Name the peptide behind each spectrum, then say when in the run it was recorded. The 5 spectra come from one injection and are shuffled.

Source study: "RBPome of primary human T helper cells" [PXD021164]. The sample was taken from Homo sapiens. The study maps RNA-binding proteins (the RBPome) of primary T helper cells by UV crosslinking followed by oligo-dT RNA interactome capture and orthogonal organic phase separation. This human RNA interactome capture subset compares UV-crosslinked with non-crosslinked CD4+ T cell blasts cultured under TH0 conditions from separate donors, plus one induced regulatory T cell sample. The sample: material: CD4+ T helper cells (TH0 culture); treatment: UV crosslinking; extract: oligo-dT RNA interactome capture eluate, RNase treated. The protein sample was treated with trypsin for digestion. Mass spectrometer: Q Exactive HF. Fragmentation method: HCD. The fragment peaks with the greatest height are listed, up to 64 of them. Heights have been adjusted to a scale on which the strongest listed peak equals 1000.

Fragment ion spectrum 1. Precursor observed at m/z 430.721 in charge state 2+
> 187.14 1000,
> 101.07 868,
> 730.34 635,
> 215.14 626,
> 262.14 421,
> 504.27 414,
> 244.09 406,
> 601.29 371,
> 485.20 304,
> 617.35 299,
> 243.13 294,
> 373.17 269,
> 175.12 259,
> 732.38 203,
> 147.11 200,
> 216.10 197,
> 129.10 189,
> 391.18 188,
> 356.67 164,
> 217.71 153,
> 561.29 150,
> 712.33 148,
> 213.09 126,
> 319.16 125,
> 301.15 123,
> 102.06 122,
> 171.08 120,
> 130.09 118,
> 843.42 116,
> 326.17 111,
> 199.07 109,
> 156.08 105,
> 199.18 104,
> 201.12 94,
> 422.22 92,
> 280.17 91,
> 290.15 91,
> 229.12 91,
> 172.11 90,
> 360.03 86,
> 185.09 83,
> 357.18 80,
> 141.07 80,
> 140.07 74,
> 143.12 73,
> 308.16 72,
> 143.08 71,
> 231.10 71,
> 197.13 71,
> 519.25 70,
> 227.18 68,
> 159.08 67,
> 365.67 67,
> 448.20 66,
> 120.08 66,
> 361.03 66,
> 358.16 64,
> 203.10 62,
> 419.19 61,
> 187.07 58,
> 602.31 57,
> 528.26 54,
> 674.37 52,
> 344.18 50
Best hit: [Carbamidomethyl]-ADILEDK
Posterior probability: 85%
Alternatives: something unlisted (confidence 15%)
Annotated peaks: a1 at 101.07, Imm-E at 102.06, y1-H2O at 129.10, y1-NH3 at 130.09, y1 at 147.11, a2 at 216.10, b2 at 244.09, y2 at 262.14, b3 at 357.18, int LED at 358.16, y3-H2O at 373.17, y3 at 391.18, y4 at 504.27, y5 at 617.35, y6 at 732.38
RT (min): 45.5

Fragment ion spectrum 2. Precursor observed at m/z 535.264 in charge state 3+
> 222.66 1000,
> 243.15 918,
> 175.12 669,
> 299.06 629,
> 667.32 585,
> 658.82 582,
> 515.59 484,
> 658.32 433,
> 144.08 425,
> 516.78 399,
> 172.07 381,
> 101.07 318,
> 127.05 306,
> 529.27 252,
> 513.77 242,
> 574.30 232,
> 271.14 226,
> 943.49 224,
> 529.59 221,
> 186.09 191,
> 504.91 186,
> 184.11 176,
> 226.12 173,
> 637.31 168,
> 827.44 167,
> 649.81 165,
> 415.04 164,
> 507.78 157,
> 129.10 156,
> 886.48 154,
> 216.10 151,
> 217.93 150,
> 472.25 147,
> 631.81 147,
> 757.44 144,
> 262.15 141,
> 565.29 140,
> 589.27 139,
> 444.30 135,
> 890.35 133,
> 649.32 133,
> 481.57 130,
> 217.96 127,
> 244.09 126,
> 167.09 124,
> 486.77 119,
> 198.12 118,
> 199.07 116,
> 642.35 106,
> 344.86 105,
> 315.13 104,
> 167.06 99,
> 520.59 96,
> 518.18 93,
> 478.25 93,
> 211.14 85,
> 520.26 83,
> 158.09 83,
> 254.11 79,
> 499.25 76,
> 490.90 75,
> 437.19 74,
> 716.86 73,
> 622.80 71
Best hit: [Carbamidomethyl]-NVADDTRSEDLRR
Posterior probability: 90%
Annotated peaks: a1 at 144.08, y1-NH3 at 158.09, b1 at 172.07, y1 at 175.12, y3^2 at 222.66, a2 at 243.15, b2-NH3 at 254.11, b2 at 271.14, y3 at 444.30, y8-H2O^2 at 507.78, y8^2 at 516.78, precursor-NH3^3 at 529.59, y9-H2O^2 at 565.29, y9^2 at 574.30, y10-H2O^2 at 622.80, y10^2 at 631.81, y11-H2O^2 at 658.32, y11-NH3^2 at 658.82, y11^2 at 667.32, y12^2 at 716.86
RT (min): 35.1

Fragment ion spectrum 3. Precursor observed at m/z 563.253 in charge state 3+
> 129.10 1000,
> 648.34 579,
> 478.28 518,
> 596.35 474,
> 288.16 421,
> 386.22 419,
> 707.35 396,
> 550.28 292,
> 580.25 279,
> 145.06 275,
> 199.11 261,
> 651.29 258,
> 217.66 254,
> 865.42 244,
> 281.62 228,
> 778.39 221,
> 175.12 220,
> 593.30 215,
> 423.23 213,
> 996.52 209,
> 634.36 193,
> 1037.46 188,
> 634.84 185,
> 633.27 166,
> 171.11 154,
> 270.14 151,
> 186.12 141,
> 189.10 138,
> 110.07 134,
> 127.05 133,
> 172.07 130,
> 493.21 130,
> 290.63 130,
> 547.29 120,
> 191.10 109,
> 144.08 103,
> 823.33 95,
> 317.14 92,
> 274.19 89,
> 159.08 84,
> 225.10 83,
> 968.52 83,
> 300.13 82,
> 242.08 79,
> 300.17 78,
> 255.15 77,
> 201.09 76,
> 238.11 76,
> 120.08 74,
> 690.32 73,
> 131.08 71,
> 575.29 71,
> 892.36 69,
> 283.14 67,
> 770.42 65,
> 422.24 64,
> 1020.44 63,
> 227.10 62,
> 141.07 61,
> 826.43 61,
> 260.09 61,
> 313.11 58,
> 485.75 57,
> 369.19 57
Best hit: HSGPNSAD[Carbamidomethyl]SANDGFVR
Posterior probability: 90%
Annotated peaks: Imm-H at 110.07, Imm-F at 120.08, int SG-H2O at 127.05, int SA-CO at 131.08, int SA-H2O at 141.07, int SG at 145.06, int SA at 159.08, y1 at 175.12, b2 at 225.10, b5-H2O^2 at 238.11, int D[Carbamidomethyl]S-H2O at 242.08, int D[Carbamidomethyl]S at 260.09, y2 at 274.19, b6-H2O^2 at 281.62, b6^2 at 290.63, b7-H2O^2 at 317.14, y4 at 478.28, b5 at 493.21, y5-H2O at 575.29, b6 at 580.25, y5 at 593.30, b7-H2O at 633.27, b7 at 651.29, y6-NH3 at 690.32, y6 at 707.35, y7 at 778.39, b8 at 823.33, y8 at 865.42, b9-H2O at 892.36, y9-NH3 at 1020.44, y9 at 1037.46
RT (min): 39.7

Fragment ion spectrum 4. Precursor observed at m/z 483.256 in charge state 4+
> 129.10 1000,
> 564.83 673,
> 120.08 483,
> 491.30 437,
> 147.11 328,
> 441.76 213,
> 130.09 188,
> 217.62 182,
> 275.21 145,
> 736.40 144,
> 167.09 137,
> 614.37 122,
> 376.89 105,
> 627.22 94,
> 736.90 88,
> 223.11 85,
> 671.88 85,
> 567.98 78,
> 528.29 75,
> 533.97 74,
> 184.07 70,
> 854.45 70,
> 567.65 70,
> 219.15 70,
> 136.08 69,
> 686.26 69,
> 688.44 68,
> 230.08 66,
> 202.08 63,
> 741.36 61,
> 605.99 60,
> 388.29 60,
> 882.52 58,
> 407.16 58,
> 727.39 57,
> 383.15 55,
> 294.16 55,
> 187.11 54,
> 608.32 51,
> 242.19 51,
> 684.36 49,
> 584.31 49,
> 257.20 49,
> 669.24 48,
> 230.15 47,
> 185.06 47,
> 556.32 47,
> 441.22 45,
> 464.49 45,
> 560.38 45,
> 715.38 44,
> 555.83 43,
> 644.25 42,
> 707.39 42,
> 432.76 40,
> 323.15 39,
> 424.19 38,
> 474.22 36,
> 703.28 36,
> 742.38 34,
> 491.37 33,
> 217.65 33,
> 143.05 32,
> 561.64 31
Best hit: NDTKEDVFVH[Carbamidomethyl]QTAIKK
Posterior probability: 90%
Annotated peaks: Imm-F at 120.08, y1-H2O at 129.10, y1-NH3 at 130.09, y1 at 147.11, a2 at 202.08, b2 at 230.08, y6^3 at 230.15, int IK at 242.19, y2-H2O at 257.20, y2 at 275.21, int VH[Carbamidomethyl] at 294.16, int H[Carbamidomethyl]Q at 323.15, y9^3 at 376.89, y3 at 388.29, y7-H2O^2 at 432.76, int FVH[Carbamidomethyl] at 441.22, y7^2 at 441.76, int DTKE at 474.22, y8^2 at 491.30, y13^3 at 533.97, y9-H2O^2 at 555.83, y9-NH3^2 at 556.32, y5 at 560.38, y9^2 at 564.83, y14^3 at 567.65, y15^3 at 605.99, y10^2 at 614.37, y11^2 at 671.88, b6-NH3 at 686.26, y6 at 688.44, b6 at 703.28, y12-H2O^2 at 727.39, y12^2 at 736.40, y7 at 882.52
RT (min): 42.7

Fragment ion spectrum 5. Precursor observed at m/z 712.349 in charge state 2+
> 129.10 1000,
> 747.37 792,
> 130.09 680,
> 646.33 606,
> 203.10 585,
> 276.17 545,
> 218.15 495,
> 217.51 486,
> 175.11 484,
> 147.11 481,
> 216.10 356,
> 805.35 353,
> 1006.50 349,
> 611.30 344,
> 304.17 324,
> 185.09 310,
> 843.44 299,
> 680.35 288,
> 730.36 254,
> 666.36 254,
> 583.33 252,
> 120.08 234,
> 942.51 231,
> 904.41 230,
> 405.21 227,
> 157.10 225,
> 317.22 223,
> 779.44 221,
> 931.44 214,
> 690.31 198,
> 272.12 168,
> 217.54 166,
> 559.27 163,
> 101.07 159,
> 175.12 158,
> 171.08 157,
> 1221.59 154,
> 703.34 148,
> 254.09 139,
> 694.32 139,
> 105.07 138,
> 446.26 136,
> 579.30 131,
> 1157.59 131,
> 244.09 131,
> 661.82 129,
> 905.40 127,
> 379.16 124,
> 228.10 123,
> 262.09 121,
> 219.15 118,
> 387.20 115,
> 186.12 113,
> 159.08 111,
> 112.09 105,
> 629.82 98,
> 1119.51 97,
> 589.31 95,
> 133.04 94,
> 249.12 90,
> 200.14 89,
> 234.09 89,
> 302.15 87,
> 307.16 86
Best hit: TTSQYLM[Oxidation]HEVAK
Posterior probability: 99%
Annotated peaks: Imm-Q at 101.07, y1-H2O at 129.10, y1-NH3 at 130.09, y1 at 147.11, a2 at 175.11, b2-H2O at 185.09, y2-H2O at 200.14, b2 at 203.10, y2 at 218.15, b3-H2O at 272.12, y3 at 317.22, int SQY at 379.16, int QYL at 405.21, y4 at 446.26, y9-NH3^2 at 559.27, y10-CH4SO^2 at 579.30, y5 at 583.33, y10^2 at 611.30, y11-CH4SO^2 at 629.82, y11^2 at 661.82, y6-CH4SO at 666.36, precursor-CH4SO^2 at 680.35, precursor-H2O^2 at 703.34, y6 at 730.36, y7-CH4SO at 779.44, y7 at 843.44, y8-CH4SO at 942.51, y8 at 1006.50, y10-CH4SO at 1157.59, y10 at 1221.59
RT (min): 61.8